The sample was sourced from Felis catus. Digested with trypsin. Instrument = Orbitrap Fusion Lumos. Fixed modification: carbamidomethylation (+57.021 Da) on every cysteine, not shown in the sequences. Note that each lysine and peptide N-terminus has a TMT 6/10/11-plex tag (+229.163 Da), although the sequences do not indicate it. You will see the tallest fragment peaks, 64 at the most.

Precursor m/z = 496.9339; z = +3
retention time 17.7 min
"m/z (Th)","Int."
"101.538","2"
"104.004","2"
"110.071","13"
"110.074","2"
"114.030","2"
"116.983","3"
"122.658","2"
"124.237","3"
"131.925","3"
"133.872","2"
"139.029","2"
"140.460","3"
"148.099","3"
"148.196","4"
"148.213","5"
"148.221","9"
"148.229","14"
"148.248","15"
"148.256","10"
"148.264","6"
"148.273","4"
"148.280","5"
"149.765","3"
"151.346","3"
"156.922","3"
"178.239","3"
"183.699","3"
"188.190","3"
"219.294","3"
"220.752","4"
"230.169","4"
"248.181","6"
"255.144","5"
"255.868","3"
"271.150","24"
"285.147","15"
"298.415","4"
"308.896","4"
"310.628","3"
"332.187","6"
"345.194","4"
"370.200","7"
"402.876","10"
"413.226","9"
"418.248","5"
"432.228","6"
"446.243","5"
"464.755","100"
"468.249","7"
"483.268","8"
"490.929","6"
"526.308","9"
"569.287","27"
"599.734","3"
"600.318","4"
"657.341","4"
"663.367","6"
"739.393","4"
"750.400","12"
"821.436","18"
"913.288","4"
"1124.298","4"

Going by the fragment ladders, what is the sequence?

For precursor m/z 496.9339 and charge 3+: neutral mass 1487.780 Da.

y series, reading in from the C-terminus, initial value water plus a proton (19.018):
y 413.226: +394.208 = an unresolved gap
y 526.308: +113.082 = L/I
y 663.367: +137.059 = H
y 750.400: +87.033 = S
y 821.436: +71.036 = A
End of the y ladder to MH+: 667.35 = an unresolved gap

b series (read from the N-terminus; start 1.007, a proton):
b1 345.194: +344.187 = D with the terminal +229.16
b2 432.228: +87.034 = S
b3 569.287: +137.059 = H
b5 739.393: +170.106 = maybe A + V, or G + L/I; order not shown

The complement of y 821.436 lies 99.07 from b 569.287: V

These singly charged ions give only part of the sequence: DSHVASHL[394.208]. I and L are not distinguished.

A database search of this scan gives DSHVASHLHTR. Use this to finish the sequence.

HTR accounts for the 394.208 gap (calc. 394.208).
Peptide mass: 1487.780 Da (calculated).

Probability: 99%
Annotated peaks: 110.071 -> immonium H, 230.169 -> tag ion, 255.144 -> y4-NH3²⁺, 285.147 -> b3²⁺, 332.187 -> y5²⁺, 345.194 -> b1, 370.200 -> b5²⁺, 413.226 -> y3, 432.228 -> b2, 490.929 -> p-H2O³⁺, 526.308 -> y4, 569.287 -> b3, 663.367 -> y5, 739.393 -> b5, 750.400 -> y6, 821.436 -> y7